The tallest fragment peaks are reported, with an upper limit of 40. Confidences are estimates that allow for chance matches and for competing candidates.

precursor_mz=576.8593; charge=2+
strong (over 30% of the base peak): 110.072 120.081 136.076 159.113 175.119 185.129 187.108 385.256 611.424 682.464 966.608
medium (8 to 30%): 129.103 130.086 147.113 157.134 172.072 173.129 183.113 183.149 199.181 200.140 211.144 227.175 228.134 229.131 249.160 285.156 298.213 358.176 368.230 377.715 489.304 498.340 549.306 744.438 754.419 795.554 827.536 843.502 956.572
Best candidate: SVGNLALLPIR
ID confidence: almost certain, 99%
Other candidates: n/a
Theoretical neutral mass: 1151.7026 Da
Neutral mass: 1151.704 Da
Order not fixed by the main ion series: S1-V2, G3-N4, P9-I10
Peak labels:
- int LA-CO, 157.13
- a2, 159.11
- int GN, 172.07
- y1, 175.12
- int LP-CO, 183.15
- int LA, 185.13
- b2, 187.11
- int LL-CO, 199.18
- int NL-CO, 200.14
- int LP, 211.14
- int LL, 227.18
- int NL, 228.13
- int GNL, 285.16
- int LAL, 298.21
- b4, 358.18
- y3-NH3, 368.23
- y3, 385.26
- y4, 498.34
- y5, 611.42
- y6, 682.46
- y7, 795.55
- y9, 966.61

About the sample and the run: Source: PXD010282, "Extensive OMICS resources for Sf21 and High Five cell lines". The study covers Spodoptera frugiperda and Trichoplusia ni. enzyme=trypsin. The peak lists were processed by MaxQuant, which moves fragments of known charge to their 1+ m/z.